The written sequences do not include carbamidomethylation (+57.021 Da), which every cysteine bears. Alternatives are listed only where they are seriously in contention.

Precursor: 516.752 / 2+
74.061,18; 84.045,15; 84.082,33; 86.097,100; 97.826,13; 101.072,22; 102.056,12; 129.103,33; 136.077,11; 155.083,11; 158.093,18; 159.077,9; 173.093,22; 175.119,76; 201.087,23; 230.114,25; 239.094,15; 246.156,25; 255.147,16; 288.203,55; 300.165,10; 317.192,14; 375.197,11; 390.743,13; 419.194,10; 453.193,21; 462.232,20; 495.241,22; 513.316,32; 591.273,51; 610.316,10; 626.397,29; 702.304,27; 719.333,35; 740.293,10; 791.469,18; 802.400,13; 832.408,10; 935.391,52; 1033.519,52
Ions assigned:
84.05 → immonium E-H2O
86.10 → immonium L/I
101.07 → immonium Q
102.06 → a1
158.09 → y1-NH3
173.09 → a2
175.12 → y1
201.09 → b2
246.16 → y2
375.20 → y3
462.23 → y4
591.27 → y5
702.30 → y6-NH3
719.33 → y6
Hits: {"EALQESEAR": "near certain"}
PTMs: none
Molecular formula: C41H69N13O18
Calculated monoisotopic mass: 1031.4884 Da
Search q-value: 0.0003
Residues whose order the peaks leave open: E1-A2

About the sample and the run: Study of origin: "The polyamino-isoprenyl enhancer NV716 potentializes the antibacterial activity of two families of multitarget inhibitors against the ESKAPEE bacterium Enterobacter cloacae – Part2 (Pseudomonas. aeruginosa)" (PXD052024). Source species: Pseudomonas aeruginosa BWHPSA046. Recorded for this sample: strain: PAO1; material: total cell lysate; extract: streptavidin enrichment of desthiobiotin-clicked proteins. The digest was prepared with trypsin. Tandem mass spectra were obtained on Q Exactive Plus. These are deconvoluted peaks, so an ion of higher charge, the precursor included, can appear at its 1+ m/z.